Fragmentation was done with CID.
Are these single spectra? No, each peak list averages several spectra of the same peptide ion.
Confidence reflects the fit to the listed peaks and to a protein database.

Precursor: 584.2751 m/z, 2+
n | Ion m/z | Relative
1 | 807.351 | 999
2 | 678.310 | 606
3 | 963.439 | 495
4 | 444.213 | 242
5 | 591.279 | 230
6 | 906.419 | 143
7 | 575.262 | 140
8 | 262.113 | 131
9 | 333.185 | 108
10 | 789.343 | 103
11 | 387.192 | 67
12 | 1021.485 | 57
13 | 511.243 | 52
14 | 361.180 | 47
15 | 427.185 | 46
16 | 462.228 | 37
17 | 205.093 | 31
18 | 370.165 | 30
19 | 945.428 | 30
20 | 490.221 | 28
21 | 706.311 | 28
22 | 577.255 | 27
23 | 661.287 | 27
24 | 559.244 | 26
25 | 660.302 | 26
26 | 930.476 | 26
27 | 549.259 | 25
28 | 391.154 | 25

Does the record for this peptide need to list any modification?
No modifications to list.

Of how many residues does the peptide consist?
It contains 11 residues.

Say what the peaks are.
807.35 is y7, 678.31 is y6, 963.44 is y9, 444.21 is y4, 591.28 is y5, 906.42 is y8, 575.26 is precursor-H2O++, 262.11 is b3, 333.19 is a4, 789.34 is y7-H2O, 387.19 is y3, 361.18 is b4, 427.19 is y4-NH3, 462.23 is a5, 205.09 is b2, 370.17 is y3-NH3, 945.43 is y9-H2O, 490.22 is b5, 706.31 is b7-H2O, 577.26 is b6, 661.29 is y6-NH3, 559.24 is b6-H2O, 660.30 is y6-H2O, 549.26 is a6

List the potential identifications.
#1 GFGVESFGPDR (near certain, 99%)